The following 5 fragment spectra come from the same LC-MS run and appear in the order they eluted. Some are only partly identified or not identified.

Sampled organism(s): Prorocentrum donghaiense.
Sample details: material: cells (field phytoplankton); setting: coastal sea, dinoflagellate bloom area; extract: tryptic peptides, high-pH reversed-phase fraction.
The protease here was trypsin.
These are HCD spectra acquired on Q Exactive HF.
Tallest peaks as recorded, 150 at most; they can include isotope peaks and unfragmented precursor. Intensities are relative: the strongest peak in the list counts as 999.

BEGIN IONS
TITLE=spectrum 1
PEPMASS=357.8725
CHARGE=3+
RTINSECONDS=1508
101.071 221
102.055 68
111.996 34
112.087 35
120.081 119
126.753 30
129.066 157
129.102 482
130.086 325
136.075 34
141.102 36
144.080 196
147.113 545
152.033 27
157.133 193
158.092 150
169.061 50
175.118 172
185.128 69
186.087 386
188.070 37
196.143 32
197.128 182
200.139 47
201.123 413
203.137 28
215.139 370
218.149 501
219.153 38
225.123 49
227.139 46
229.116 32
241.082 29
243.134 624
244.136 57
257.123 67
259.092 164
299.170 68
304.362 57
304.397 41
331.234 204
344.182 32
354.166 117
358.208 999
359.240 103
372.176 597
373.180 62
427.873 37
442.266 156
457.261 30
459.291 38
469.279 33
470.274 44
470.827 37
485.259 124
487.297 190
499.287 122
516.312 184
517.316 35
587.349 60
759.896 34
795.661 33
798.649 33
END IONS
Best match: VE(me)ELAGQIAK
Certainty: more likely than not
Competing matches: VEE(me)LAGQIAK, less likely
The site of the modification is ambiguous.
Measured neutral mass: 1070.596 Da
Fragment assignments (top candidate): b2 at 243.13, b3 at 372.18, y1 at 147.11, y2 at 218.15, y1-H2O at 129.10, y2-NH3 at 201.12, int(GQ) at 186.09, a2 at 215.14, y1-NH3 at 130.09, imm Q at 101.07, y3 at 331.23, int(LA-CO) at 157.13, y5 at 516.31, int(AG) at 129.07, y4-NH3 at 442.27, int(GQ-CO) at 158.09, b4 at 485.26, y5-NH3 at 499.29, b3-H2O at 354.17, int(LA) at 185.13, imm E at 102.06, int(GQI) at 299.17, int(AGQ) at 257.12, b3 M+1 at 373.18, y6 at 587.35, b2 M+1 at 244.14, b2-H2O at 225.12, y2-H2O at 200.14, y4 at 459.29, y2 M+1 at 219.15, y5 M+1 at 517.32, a3 at 344.18, a4 at 457.26

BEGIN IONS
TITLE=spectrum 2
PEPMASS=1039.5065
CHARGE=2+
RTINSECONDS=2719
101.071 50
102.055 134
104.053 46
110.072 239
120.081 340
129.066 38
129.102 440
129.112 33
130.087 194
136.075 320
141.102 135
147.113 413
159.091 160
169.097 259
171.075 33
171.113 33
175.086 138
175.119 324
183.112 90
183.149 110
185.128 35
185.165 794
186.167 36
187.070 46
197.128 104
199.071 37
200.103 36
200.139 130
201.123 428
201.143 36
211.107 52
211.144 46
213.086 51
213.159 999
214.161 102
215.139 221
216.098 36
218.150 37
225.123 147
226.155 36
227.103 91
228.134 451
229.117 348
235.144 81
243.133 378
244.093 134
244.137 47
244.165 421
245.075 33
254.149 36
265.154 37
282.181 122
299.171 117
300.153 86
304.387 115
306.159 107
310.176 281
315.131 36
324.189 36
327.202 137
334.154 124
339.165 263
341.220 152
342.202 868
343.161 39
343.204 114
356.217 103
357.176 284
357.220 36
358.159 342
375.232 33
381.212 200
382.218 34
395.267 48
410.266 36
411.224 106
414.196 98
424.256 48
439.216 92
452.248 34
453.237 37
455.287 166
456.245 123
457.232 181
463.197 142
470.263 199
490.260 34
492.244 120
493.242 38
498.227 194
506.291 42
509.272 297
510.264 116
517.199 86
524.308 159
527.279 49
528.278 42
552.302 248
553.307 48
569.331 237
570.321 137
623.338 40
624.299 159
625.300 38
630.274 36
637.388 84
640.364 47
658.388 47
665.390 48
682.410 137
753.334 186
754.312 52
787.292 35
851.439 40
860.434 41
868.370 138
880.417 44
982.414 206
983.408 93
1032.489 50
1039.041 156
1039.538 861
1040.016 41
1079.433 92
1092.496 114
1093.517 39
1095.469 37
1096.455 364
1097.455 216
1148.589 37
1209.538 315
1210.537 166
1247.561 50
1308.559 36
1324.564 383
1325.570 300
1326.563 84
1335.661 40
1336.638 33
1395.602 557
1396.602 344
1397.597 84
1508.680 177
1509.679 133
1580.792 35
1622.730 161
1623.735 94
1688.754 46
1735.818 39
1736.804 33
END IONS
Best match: VLELNLADLNNDEDQAYK as its M+1 isotope
Certainty: almost certain
Elemental formula: C89H141N23O34
Calculated monoisotopic mass: 2076.0011 Da
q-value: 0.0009
Measured neutral mass: 2076.998 Da (M+1 peak)
Fragment assignments: b2 at 213.16, b3 at 342.20, a2 at 185.17, y12 at 1395.60, int(LN) at 228.13, y1-H2O at 129.10, int(DL-CO) at 201.12, y1 at 147.11, y11 at 1324.56, int(LE) at 243.13, y9 at 1096.46, int(DL) at 229.12, y12 M+1 at 1396.60, imm Y at 136.08, y10 at 1209.54, y11 M+1 at 1325.57, y4 at 509.27, int(ELN) at 357.18, y2 at 310.18, int(ELN-H2O) at 339.17, b5-NH3 at 552.30, b5 at 569.33, int(LE-CO) at 215.14, y9 M+1 at 1097.46, y8 at 982.41, y3 at 381.21, int(LELN) at 470.26, y1-NH3 at 130.09, y6 at 753.33, y13 at 1508.68, y10 M+1 at 1210.54, b4 at 455.29, y14 at 1622.73, y5 at 624.30, int(LNL) at 341.22, int(LE-H2O) at 225.12, y7 at 868.37, b6 at 682.41, imm E at 102.06, int(DQ) at 244.09, y13 M+1 at 1509.68, int(LN-CO) at 200.14, y4-NH3 at 492.24, int(NLA) at 299.17, b3 M+1 at 343.20, int(LEL) at 356.22, b2 M+1 at 214.16, int(NLAD) at 414.20, y14 M+1 at 1623.74, y9-NH3 at 1079.43, int(LAD) at 300.15, y11 M+2 at 1326.56, y12 M+2 at 1397.60, imm Q at 101.07, b6-NH3 at 665.39, b5-NH3 M+1 at 553.31, int(LE) M+1 at 244.14, int(AD) at 187.07, y15 at 1735.82, int(DLN) at 343.16, y5 M+1 at 625.30, int(DQ-CO) at 216.10, b3-H2O at 324.19, int(QA) at 200.10, int(LEL) M+1 at 357.22, int(DQA) at 315.13, int(LN-CO) M+1 at 201.14, a2 M+1 at 186.17, int(LA) at 185.13, y3 M+1 at 382.22, int(DE) at 245.08

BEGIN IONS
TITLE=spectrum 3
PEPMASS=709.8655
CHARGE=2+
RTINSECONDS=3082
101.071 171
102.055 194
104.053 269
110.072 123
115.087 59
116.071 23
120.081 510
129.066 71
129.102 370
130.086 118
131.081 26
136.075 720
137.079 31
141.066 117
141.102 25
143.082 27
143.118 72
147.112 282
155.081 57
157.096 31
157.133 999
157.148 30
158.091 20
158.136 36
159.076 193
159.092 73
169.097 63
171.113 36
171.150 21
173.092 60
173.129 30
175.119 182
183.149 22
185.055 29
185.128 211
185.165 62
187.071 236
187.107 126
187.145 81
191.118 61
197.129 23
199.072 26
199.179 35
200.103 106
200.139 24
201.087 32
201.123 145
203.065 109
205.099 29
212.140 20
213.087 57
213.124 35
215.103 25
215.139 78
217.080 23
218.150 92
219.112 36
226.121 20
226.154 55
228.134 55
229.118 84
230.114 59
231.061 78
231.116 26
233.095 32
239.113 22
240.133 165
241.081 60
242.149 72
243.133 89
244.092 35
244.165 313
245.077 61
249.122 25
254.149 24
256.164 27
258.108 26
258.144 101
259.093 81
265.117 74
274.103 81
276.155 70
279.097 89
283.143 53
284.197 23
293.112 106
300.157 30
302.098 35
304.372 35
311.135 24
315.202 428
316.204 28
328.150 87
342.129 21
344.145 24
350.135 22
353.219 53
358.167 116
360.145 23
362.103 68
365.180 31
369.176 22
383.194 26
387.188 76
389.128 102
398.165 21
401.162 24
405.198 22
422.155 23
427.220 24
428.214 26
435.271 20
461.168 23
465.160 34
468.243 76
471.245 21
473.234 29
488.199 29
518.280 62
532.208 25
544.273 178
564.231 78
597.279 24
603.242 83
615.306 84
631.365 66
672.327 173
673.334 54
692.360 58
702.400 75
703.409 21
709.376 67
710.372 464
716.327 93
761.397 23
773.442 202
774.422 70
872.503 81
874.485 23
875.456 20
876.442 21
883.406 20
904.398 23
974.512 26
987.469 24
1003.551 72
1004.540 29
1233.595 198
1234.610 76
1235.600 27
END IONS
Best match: AIDDMVAALLEEK as its M+1 isotope
Certainty: almost certain
Elemental formula: C61H104N14O22S
Calculated monoisotopic mass: 1416.7170 Da
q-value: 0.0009
Measured neutral mass: 1417.716 Da (M+1 peak)
Fragment assignments: a2 at 157.13, y1-H2O at 129.10, y1 at 147.11, imm M at 104.05, b2 at 185.13, y7 at 773.44, y11 at 1233.60, imm E at 102.06, y1-NH3 at 130.09, y2-H2O at 258.14, b7 at 716.33, y8 at 872.50, y3-H2O at 387.19, y6 at 702.40, y9 at 1003.55, int(VAA) at 242.15, y2 at 276.16, int(DDM) at 362.10, y5 at 631.37, y4 at 518.28, a2 M+1 at 158.14, b3 at 300.16, int(AAL) at 256.16, int(IDD) at 344.15, int(DDMV) at 461.17, y3 at 405.20, y6 M+1 at 703.41

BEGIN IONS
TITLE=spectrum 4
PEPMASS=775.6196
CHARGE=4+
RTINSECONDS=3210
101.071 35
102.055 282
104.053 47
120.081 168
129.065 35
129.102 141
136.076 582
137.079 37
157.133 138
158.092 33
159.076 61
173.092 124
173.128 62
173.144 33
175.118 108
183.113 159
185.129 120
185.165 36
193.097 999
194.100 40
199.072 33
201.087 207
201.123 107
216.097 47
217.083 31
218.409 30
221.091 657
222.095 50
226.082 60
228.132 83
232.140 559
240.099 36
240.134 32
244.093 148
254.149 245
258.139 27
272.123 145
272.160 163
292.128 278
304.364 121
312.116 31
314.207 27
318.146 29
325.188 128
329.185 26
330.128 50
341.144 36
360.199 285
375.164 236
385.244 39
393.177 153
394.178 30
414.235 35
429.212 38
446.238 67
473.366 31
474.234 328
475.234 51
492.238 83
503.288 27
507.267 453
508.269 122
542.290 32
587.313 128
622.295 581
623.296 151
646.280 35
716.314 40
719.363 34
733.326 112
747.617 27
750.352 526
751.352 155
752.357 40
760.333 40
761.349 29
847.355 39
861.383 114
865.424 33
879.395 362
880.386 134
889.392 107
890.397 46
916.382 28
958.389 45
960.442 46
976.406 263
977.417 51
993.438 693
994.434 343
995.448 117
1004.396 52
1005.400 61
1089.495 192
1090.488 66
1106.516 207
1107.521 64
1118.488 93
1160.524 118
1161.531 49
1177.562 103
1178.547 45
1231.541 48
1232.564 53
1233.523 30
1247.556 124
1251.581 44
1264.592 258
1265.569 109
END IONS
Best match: no confident match
Measured neutral mass: 3098.449 Da

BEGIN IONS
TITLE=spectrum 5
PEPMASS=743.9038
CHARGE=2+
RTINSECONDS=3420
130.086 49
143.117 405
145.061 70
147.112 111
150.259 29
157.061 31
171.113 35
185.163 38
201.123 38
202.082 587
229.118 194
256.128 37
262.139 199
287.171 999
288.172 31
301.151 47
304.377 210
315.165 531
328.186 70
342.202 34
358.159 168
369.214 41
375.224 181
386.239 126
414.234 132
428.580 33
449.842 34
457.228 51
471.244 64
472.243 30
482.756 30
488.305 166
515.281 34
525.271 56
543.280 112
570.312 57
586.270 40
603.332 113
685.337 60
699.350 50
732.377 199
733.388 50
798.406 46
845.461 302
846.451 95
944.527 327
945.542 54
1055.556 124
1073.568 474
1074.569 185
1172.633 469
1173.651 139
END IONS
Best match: not identified
Measured neutral mass: 1485.793 Da